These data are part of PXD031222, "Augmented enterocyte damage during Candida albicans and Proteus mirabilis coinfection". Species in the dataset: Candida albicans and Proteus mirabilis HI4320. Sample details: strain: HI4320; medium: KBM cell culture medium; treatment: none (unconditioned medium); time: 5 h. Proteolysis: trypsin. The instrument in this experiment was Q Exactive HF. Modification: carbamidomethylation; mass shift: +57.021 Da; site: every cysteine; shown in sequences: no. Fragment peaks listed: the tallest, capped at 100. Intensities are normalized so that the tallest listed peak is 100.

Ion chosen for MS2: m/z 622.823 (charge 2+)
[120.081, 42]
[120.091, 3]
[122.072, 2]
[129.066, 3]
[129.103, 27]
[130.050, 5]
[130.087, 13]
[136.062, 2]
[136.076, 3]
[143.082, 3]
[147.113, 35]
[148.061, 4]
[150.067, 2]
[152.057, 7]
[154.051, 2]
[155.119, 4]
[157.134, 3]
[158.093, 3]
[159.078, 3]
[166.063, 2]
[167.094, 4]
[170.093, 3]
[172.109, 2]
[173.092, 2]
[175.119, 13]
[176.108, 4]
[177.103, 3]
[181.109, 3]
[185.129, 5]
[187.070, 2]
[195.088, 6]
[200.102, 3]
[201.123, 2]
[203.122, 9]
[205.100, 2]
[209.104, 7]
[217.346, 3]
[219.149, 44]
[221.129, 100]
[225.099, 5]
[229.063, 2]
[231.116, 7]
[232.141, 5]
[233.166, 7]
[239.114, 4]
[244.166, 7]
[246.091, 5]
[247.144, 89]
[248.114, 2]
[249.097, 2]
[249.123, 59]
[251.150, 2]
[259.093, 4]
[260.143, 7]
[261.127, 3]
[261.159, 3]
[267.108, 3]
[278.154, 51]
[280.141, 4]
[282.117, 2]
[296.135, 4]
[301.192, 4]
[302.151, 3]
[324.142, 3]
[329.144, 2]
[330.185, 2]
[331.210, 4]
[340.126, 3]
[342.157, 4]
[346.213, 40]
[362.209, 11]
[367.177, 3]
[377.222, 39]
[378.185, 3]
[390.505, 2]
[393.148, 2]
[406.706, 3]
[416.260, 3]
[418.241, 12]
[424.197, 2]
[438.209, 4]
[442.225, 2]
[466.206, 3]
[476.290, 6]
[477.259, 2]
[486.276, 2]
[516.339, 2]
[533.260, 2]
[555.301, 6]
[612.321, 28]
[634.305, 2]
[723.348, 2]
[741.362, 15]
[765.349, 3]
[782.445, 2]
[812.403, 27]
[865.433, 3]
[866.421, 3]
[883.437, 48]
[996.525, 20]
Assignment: TFIAAEGHSVGR
How sure: very strong
Modifications: none; Elemental formula: C54H85N17O17; Monoisotopic mass: 1243.6309 Da; Intensity explained: 46%; Measured neutral mass: 1243.631 Da; Stretches of unproven order: T1-F2
Peak annotations: 120.081 = immonium F, 143.082 = internal AA, 157.134 = internal IA-CO, 158.093 = y1-NH3, 159.078 = internal EG-CO, 167.094 = internal GH-CO, 175.119 = y1, 185.129 = internal IA, 187.070 = internal EG, 195.088 = internal GH, 221.129 = a2, 225.099 = internal HS, 231.116 = b2-H2O, 232.141 = y2, 233.166 = internal FI-CO, 249.123 = b2, 261.159 = internal FI, 329.144 = internal AAEG, 331.210 = y3, 362.209 = b3, 406.706 = y8^2+, 418.241 = y4, 442.225 = y9^2+, 486.276 = b5-H2O, 555.301 = y5, 612.321 = y6, 723.348 = y7-H2O, 741.362 = y7, 812.403 = y8, 865.433 = y9-H2O, 866.421 = y9-NH3, 883.437 = y9, 996.525 = y10